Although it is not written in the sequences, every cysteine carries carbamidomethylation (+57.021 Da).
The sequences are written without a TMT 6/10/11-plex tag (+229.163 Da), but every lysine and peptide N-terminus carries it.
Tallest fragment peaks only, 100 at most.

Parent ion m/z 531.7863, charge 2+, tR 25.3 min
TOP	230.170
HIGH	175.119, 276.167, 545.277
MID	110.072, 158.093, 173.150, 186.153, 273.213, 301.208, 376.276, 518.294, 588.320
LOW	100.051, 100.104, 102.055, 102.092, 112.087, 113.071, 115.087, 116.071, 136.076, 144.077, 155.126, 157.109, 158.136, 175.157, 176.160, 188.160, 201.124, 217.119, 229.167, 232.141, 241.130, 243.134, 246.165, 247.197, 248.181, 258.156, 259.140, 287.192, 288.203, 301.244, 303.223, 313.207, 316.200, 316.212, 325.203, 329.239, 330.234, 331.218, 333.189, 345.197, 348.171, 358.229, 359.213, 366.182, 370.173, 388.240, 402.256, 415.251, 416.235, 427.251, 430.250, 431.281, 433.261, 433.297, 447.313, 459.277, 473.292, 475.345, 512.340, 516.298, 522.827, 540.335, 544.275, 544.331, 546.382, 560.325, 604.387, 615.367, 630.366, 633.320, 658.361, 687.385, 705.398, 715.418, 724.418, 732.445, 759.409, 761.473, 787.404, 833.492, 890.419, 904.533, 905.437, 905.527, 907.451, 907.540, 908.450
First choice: AEDIETR
P(correct): 0.95
Modified residues: only the fixed ones
Calculated monoisotopic mass: 1061.5556 Da
Matched intensity: 51%
Cleavages seen: 6 of 6
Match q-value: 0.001
Observed mass: 1061.558 Da
Residues whose order the peaks leave open: none
Annotated peaks:
m/z 102.055: immonium E
m/z 112.087: immonium R-NH3
m/z 157.109: y(1)-H2O
m/z 158.093: y(1)-NH3
m/z 175.119: y(1)
m/z 230.170: intact tag
m/z 258.156: y(2)-H2O
m/z 259.140: y(2)-NH3
m/z 273.213: a(1)
m/z 276.167: y(2)
m/z 301.208: b(1)
m/z 402.256: a(2)
m/z 430.250: b(2)
m/z 518.294: y(4)
m/z 545.277: b(3)
m/z 630.366: a(4)
m/z 633.320: y(5)
m/z 658.361: b(4)
m/z 759.409: a(5)
m/z 787.404: b(5)

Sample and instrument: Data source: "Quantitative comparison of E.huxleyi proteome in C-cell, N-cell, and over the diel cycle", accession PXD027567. Material from Emiliania huxleyi was analysed. Digestion was done with trypsin. Instrument: Q Exactive HF (fragmentation by HCD).